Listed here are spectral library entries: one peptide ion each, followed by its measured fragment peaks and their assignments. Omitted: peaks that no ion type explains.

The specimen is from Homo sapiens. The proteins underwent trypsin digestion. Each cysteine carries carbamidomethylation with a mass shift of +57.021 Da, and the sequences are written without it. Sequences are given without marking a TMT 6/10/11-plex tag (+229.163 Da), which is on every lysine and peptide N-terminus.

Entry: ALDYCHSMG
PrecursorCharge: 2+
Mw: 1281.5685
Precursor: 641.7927
productMz: [110.072, 136.076, 230.171, 301.206, 431.171, 529.317, 591.200, 692.380, 754.266, 824.414, 852.414]
RelativeIntensity: [100, 21, 48, 9, 13, 75, 13, 11, 20, 24, 30]
ion: ["immonium H", "immonium Y", "cleaved tag", "b1", "y4", "b3", "y5", "b4", "y6", "a5", "b5"]
Confidence: high, 98%

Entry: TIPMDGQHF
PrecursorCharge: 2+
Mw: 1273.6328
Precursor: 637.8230
productMz: [110.072, 120.080, 230.170, 285.135, 303.145, 331.218, 344.128, 416.307, 426.291, 444.302, 672.394, 787.423, 844.439, 944.505, 972.497]
RelativeIntensity: [100, 2, 19, 7, 22, 24, 7, 10, 4, 38, 6, 15, 7, 8, 9]
ion: ["immonium H", "immonium F", "cleaved tag", "y2-H2O", "y2", "b1", "PMD internal", "a2", "b2-H2O", "b2", "b4", "b5", "b6", "a7", "b7"]
Confidence: high, 99%

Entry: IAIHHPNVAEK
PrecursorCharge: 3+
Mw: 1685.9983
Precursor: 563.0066
productMz: [110.072, 184.108, 212.103, 230.170, 275.124, 311.172, 315.260, 343.254, 376.277, 414.291, 487.307, 499.382, 505.317, 527.375, 576.356, 636.440, 664.434, 675.423, 789.468, 801.491, 886.518]
RelativeIntensity: [100, 2, 32, 37, 2, 3, 3, 11, 23, 37, 2, 9, 20, 58, 27, 15, 42, 14, 10, 4, 25]
ion: ["immonium H", "PN-CO internal", "PN internal", "cleaved tag", "HH internal", "PNV internal", "a1", "b1", "y1", "b2", "y2-H2O", "a3", "y2", "b3", "y3", "a4", "b4", "y4", "y5", "b5", "y6"]
Confidence: high, 99%

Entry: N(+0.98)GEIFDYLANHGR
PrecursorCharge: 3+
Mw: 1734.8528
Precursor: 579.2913
productMz: [110.071, 120.081, 136.075, 483.243, 531.261, 554.280, 644.342, 667.369, 906.444]
RelativeIntensity: [17, 100, 62, 16, 71, 70, 53, 14, 62]
ion: ["immonium H", "immonium F", "immonium Y", "y4", "b3", "y5", "b4", "y6", "b6"]
Confidence: fairly high, 95%

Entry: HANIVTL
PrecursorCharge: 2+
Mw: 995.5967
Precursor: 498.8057
productMz: [110.071, 132.102, 215.139, 230.171, 233.150, 333.198, 367.231, 438.268, 524.314, 552.310, 665.391, 764.459]
RelativeIntensity: [7, 11, 5, 11, 18, 4, 22, 26, 6, 100, 36, 5]
ion: ["immonium H", "y1", "y2-H2O", "cleaved tag", "y2", "b4++", "b1", "b2", "a3", "b3", "b4", "b5"]
Confidence: high, 99%

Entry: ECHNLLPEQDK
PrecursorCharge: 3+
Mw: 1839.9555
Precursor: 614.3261
productMz: [110.072, 230.170, 328.656, 376.276, 385.677, 656.304, 748.406, 770.354, 845.461]
RelativeIntensity: [36, 100, 12, 56, 39, 27, 9, 9, 42]
ion: ["immonium H", "cleaved tag", "b3++", "y1", "b4++", "b3", "y4", "b4", "y5"]
Confidence: high, 99%